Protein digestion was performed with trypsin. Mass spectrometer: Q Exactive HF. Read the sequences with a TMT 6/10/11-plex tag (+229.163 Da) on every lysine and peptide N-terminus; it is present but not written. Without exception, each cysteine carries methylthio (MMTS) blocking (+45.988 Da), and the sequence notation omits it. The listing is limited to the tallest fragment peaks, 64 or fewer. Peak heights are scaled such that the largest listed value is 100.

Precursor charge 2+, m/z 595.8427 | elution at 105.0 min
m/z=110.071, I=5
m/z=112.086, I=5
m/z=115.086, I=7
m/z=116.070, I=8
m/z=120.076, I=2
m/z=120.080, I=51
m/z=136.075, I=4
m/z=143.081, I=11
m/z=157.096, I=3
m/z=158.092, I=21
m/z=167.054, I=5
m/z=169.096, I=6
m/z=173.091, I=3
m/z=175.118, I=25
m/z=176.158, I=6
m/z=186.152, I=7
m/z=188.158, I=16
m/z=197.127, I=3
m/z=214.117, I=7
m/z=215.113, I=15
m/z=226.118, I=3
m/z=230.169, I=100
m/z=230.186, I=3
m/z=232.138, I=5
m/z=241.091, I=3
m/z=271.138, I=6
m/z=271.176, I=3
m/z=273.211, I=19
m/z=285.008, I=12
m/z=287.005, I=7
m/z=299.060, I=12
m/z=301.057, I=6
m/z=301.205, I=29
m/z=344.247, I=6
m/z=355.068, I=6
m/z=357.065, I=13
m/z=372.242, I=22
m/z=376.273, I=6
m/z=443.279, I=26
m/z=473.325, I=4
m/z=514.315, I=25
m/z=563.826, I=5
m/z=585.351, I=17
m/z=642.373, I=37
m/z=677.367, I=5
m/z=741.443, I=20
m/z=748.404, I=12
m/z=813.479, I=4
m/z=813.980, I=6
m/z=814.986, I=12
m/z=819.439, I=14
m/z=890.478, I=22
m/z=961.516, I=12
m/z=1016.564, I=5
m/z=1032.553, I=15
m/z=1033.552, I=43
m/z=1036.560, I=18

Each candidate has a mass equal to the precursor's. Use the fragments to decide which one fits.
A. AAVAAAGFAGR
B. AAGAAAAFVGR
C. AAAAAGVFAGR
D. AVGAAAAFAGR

Answer: C (AAAAAGVFAGR).

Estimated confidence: 0.99
Peaks accounted for: y(1) (175.118), y(2) (232.138), y(7) (677.367), y(8) (748.404), y(9) (819.439), y(10) (890.478), b(1) (301.205), b(2) (372.242), b(3) (443.279), b(4) (514.315), b(5) (585.351), b(6) (642.373), b(7) (741.443), b(10) (1016.564), y(1)-NH3 (158.092), y(2)-NH3 (215.113), a(1) (273.211), a(2) (344.247), int(AA-CO) (115.086), int(AA) (143.081), int(GV) (157.096), int(AAA) (214.117), int(AAAG) (271.138), imm. R-NH3 (112.086), imm. F (120.080), intact tag (230.169)